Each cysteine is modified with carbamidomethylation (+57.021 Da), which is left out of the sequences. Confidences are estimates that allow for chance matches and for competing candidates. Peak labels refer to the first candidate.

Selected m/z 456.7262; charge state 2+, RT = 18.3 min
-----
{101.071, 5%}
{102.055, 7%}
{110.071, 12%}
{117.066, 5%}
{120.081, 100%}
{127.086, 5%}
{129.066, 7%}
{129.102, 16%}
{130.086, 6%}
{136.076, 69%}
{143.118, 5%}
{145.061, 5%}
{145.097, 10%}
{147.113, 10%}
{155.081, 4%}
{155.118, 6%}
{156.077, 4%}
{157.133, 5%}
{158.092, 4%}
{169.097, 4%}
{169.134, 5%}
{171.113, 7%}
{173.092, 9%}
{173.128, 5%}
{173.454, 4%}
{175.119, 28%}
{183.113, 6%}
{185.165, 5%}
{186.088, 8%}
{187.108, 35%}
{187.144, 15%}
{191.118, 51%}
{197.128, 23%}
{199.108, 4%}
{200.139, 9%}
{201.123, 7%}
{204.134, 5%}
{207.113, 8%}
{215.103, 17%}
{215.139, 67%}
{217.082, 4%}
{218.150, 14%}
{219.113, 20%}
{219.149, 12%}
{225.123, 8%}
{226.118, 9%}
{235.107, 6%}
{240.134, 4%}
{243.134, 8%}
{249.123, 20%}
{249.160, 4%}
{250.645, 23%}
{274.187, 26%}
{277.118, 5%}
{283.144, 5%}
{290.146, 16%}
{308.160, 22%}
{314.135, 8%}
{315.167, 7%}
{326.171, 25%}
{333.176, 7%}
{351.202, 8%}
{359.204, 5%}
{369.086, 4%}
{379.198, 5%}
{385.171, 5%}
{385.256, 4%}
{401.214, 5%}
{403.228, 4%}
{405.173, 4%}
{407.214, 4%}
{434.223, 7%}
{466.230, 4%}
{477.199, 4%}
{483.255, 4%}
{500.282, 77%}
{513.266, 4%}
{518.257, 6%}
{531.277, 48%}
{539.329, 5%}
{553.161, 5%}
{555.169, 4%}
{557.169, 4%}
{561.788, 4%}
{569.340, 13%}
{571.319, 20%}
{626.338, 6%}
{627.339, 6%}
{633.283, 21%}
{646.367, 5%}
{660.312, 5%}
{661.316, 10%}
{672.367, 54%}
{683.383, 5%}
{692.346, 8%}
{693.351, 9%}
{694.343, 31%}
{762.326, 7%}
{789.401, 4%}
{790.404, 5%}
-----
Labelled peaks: y1 +K at 147.113; y2 +A at 218.150; y3 +D at 333.176; y4 +T at 434.223; y5 +P at 531.277; y6 +Y at 694.343; b2 +AF at 219.113; y1-H2O at 129.102; y1-NH3 at 130.086; y2-H2O at 200.139; y2-NH3 at 201.123; y3-H2O at 315.167; y5-H2O at 513.266; a2 at 191.118; PTD internal at 314.135; PTDA internal at 385.171; YPTD internal at 477.199; Imm-F at 120.081; Imm-Y at 136.076
Top hit: AFYPTDAK (0.99)
Calculated monoisotopic mass: 911.4389 Da | Share of listed intensity explained: 33% | Backbone bonds with an ion: 6 of 7 | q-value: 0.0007 | Source protein: Pyruvate dehydrogenase [ubiquinone] (poxB, P07003) | Protein positions: 280-287 | Order not shown by the fragments: A1-F2
Likely also present: FEDLDDR (2+, m/z 455.20): y1 at 175.119; b2 at 277.118; y2 at 290.146; y3 at 405.173; y4 at 518.257; y5 at 633.283; y6 at 762.326

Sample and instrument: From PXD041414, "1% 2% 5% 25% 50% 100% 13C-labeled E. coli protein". Sample: Escherichia coli. E. coli grown in M9 with 12C/13C glucose mixes; TCA-acetone protein extraction, FASP trypsin digestion; UltiMate 3000 nanoLC with Orbitrap Fusion Tribrid, data-dependent acquisition. Recorded for this sample: material: cells; medium: M9 minimal medium with glucose; extract: TCA-acetone protein extract, FASP tryptic digest; treatment: 13C-glucose labelling; dose: 5% 13C atom abundance. Cleavage enzyme: trypsin. For these measurements the instrument was Orbitrap Fusion and fragmentation was done by HCD.